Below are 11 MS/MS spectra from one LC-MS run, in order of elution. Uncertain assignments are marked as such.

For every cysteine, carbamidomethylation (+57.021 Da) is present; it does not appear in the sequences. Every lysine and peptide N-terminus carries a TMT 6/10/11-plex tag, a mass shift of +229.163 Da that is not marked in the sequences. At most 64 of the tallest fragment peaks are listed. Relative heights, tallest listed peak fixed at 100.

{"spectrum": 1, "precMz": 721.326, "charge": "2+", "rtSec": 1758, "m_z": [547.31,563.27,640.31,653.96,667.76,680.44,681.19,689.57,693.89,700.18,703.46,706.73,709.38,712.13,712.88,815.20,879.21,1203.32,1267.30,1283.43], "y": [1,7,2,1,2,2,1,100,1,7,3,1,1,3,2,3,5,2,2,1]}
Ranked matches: {"M[Oxidation]NCLDCLDR": "90%"}
Residues whose order the peaks leave open: M1-D5, C6-D8
Fragment assignments: {"y4+": 563.27, "b5+": 879.21, "precursor-H2O++": 712.13, "b8+": 1267.30}

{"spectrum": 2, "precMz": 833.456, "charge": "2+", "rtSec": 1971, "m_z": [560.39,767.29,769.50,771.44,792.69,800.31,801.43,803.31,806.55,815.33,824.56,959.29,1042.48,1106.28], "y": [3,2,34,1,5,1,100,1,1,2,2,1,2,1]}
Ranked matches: {"M[Oxidation]LQNVQM[Oxidation]PSK": "60%"}
Fragment assignments: {"y3+": 560.39}

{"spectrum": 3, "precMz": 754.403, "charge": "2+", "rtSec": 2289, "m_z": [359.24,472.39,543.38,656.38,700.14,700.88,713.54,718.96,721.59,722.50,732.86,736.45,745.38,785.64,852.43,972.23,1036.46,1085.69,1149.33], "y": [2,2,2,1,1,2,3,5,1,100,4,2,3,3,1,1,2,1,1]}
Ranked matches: {"EIALETAM[Oxidation]TQR": "90%"}
Residues whose order the peaks leave open: E1-E5, T6-R11
Fragment assignments: {"precursor-H2O++": 745.38, "b5+": 785.64}

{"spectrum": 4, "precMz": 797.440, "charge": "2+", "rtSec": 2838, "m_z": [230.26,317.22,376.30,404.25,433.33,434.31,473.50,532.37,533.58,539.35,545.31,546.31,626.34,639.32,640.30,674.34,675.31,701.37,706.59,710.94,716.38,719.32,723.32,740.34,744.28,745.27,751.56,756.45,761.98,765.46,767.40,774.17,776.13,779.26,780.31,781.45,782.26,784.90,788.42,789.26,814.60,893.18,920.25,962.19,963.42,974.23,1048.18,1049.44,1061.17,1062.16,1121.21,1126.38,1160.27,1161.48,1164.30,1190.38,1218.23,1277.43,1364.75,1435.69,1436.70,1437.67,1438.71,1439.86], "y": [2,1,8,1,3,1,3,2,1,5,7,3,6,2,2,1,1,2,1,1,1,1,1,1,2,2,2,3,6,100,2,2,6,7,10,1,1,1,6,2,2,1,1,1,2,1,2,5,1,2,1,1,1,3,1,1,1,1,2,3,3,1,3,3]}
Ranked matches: {"SSPSIICM[Oxidation]PK": "90%"}
Residues whose order the peaks leave open: S1-I5, C7-K10
Fragment assignments: {"y4+": 780.31, "precursor-H2O++": 788.42, "b5+": 701.37, "y4+ 13C": 781.45}

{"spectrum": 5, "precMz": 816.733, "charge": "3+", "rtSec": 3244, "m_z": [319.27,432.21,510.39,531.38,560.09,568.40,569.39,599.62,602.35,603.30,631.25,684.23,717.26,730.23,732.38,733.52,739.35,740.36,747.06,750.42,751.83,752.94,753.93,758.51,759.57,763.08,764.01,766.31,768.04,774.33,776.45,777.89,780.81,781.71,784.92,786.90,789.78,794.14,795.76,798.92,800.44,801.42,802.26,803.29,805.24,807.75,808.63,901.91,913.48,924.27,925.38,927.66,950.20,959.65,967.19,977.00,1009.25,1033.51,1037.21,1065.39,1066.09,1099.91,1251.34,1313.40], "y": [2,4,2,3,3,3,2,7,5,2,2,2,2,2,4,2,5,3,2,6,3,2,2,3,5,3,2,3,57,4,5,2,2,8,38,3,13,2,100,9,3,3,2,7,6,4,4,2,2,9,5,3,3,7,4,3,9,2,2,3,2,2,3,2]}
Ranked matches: {"DSQATAM[Oxidation]SVDCLGQHAVLSGR": "99%"}
Residues whose order the peaks leave open: D1-A4, M7-Q14, V17-L18, S19-R21
Fragment assignments: {"y19++ or b17++": 1009.25, "b15++ or y9+": 924.27, "b16++": 959.65, "b6+": 803.29, "y7+": 739.35, "y6+": 602.35, "b5+": 732.38, "b18++": 1065.39, "y5+": 531.38, "y7+ 13C": 740.36, "b4+": 631.25, "y3+": 319.27, "y6+ 13C": 603.30}

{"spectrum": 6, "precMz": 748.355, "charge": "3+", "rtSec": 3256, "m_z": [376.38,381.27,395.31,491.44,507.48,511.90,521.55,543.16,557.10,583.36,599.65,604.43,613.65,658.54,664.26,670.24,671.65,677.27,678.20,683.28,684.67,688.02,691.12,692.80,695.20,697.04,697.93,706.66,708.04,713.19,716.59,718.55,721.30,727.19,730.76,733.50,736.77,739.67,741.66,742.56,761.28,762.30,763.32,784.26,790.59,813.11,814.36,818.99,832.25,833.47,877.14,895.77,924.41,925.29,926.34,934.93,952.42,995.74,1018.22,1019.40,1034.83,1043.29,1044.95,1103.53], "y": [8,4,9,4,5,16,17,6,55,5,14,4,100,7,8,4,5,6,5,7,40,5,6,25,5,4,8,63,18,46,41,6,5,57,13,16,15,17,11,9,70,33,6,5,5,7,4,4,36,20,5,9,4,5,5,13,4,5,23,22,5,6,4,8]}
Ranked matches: {"ESHSGGPCALWAPGPDGYR": "99%"}
Residues whose order the peaks leave open: E1-H3, P7-C8, P15-D16, G17-Y18
Fragment assignments: {"b10++": 613.65, "y7+": 761.28, "b11++": 706.66, "b5+": 727.19, "b9++": 557.10, "y8+": 832.25, "y7+ 13C": 762.30, "y9+": 1018.22, "b8++": 521.55, "y13++": 730.76, "b12++": 741.66, "y3+": 395.31, "y6+": 664.26, "b18++": 1034.83, "b3+": 583.36, "b6+": 784.26, "b4+": 670.24, "b14++": 818.99}

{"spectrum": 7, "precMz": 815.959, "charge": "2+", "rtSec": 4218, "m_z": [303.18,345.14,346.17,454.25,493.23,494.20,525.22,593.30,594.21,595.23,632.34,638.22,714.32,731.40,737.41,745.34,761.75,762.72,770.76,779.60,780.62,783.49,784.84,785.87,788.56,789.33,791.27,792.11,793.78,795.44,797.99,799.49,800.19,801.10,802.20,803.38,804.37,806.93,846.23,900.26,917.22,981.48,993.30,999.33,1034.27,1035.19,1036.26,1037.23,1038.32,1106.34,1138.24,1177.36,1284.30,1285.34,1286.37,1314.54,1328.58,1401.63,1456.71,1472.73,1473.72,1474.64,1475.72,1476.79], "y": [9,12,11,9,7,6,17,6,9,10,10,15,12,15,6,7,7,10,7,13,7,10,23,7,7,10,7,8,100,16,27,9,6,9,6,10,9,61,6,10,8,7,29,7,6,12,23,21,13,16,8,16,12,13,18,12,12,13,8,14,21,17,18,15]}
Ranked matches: {"SHAIFTISLEQR": "50%", "SHAIFTISIEQR": "50%"}
Leucine and isoleucine cannot be told apart here.
Fragment assignments under the best match: {"precursor-H2O++": 806.93, "y8+": 993.30, "b3+": 525.22, "y9+": 1106.34, "y10+": 1177.36, "b4+": 638.22, "y11+": 1314.54, "b10+": 1328.58, "y5+": 632.34, "b2+": 454.25, "y2+": 303.18, "b11+": 1456.71, "b7-H2O+": 981.48, "y6+": 745.34, "b7+": 999.33, "y7+": 846.23}

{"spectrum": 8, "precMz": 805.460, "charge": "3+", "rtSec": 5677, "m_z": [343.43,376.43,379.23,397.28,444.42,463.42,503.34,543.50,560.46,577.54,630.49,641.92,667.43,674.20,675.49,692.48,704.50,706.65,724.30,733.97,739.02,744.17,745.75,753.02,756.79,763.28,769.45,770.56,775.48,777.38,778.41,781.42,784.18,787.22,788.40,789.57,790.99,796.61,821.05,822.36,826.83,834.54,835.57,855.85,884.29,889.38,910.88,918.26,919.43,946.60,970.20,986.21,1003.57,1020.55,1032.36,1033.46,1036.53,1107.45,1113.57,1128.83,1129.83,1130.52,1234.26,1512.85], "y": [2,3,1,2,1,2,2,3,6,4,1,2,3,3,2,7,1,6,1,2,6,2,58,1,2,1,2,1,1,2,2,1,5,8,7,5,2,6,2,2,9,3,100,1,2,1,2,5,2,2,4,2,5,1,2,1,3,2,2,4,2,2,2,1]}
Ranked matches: {"ITWDPPKDNGGATINK": "99%"}
Residues whose order the peaks leave open: T2-D4, P6-D8, N9-N15
Fragment assignments: {"y12++": 835.57, "b4+": 745.75, "y12-H2O++": 826.83, "y11++": 787.22, "b8++": 706.65, "y8+": 1003.57, "y1+": 376.43, "y15++": 1036.53}

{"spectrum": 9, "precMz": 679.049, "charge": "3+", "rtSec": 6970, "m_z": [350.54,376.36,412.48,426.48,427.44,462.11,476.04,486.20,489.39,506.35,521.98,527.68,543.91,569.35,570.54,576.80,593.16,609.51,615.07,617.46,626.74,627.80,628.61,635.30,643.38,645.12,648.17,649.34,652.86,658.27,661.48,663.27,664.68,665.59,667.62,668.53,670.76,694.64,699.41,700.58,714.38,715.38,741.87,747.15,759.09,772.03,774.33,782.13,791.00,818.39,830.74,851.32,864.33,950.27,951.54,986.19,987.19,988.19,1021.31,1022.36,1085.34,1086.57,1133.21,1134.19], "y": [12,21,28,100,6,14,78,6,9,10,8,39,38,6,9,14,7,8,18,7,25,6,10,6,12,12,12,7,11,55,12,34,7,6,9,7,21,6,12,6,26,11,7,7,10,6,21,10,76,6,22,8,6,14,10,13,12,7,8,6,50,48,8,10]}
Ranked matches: {"DLGQAHVPGLAVGM[Oxidation]GLVR": "90%"}
Residues whose order the peaks leave open: D1-Q4, P8-L10, G13-R18
Fragment assignments: {"b6++": 426.48, "b7++": 476.04, "y11+": 1085.34, "b7+": 950.27, "y6+": 648.17, "b4+": 643.38, "b11++": 645.12, "y13++": 661.48, "b6+": 851.32, "b10++": 609.51, "y7+": 747.15, "y8+": 818.39}

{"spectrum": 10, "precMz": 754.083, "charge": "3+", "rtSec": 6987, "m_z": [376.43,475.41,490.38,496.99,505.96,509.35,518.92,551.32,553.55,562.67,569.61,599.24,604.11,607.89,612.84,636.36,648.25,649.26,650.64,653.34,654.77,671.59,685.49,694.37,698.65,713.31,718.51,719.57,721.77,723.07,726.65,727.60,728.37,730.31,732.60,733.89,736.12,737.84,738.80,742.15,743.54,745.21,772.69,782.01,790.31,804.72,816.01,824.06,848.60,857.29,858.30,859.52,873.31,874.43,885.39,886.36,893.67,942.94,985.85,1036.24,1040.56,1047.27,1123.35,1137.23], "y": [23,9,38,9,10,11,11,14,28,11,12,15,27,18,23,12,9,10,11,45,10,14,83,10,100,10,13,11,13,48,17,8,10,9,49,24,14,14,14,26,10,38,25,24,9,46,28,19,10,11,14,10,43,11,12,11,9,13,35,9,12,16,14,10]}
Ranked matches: {"QAGIVPNTITYGYYNK": "99%"}
Residues whose order the peaks leave open: Q1-I4, P6-T8, I9-T10, N15-K16
Fragment assignments: {"b11-H2O++": 685.49, "b12++": 723.07, "b13++": 804.72, "y3+": 653.34, "y5+": 873.31, "y2+": 490.38, "y11++": 782.01, "b10++": 612.84, "b4+": 599.24, "b15++ or y15-H2O++": 942.94, "y6++": 518.92, "y5+ 13C": 874.43, "b8++": 505.96, "b11++": 694.37}

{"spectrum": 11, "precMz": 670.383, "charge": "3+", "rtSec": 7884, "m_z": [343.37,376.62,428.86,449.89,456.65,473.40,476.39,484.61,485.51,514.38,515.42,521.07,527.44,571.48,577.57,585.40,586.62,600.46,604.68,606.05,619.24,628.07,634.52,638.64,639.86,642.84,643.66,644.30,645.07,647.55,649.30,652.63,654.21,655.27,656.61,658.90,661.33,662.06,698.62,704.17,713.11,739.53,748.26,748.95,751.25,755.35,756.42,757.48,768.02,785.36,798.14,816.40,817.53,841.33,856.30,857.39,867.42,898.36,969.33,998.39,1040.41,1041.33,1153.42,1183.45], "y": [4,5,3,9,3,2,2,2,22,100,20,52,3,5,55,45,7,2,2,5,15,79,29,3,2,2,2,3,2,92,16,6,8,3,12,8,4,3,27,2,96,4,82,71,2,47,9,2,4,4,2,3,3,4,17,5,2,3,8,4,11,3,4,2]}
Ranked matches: {"ELQGQIAAITGIAPGGQR": "99%"}
Residues whose order the peaks leave open: E1-Q5, P14-R18
Fragment assignments: {"y5+": 514.38, "b12++": 713.11, "b11-H2O++": 647.55, "b13++": 748.26, "b10++": 628.07, "b9++": 577.57, "y11++": 521.07, "y8+": 755.35, "y6+": 585.40, "y10++": 485.51, "y5+ 13C": 515.42, "y9+": 856.30, "b10-H2O++ or b10-NH3++": 619.24, "b11++": 656.61, "y11+ or b8+": 1040.41, "y8+ 13C": 756.42, "b6++": 449.89, "y10+ or b7+": 969.33, "y9+ 13C": 857.39, "b9+": 1153.42, "b5+": 785.36, "b6+": 898.36, "y9++": 428.86}

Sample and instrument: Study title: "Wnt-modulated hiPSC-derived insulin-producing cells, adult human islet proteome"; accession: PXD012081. Organism of origin: Homo sapiens. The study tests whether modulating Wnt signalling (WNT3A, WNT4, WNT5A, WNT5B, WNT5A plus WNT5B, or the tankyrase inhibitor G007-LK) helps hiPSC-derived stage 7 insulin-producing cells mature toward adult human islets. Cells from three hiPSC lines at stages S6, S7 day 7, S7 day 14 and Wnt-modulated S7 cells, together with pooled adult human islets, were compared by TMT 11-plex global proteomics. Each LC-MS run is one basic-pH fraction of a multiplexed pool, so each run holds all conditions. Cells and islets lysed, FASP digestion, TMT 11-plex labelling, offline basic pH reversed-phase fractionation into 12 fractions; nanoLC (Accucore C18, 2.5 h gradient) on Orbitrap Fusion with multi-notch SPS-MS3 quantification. Experimental condition: run type: fraction series; material: hiPSC-derived pancreatic endocrine cells and adult pancreatic islets (mixed in TMT pool); extract: basic pH reversed-phase peptide fraction. Proteolytic enzyme: trypsin. Acquisition details: instrument Orbitrap Fusion, fragmentation CID. MS2 resolution: low (0.5 m/z tolerance).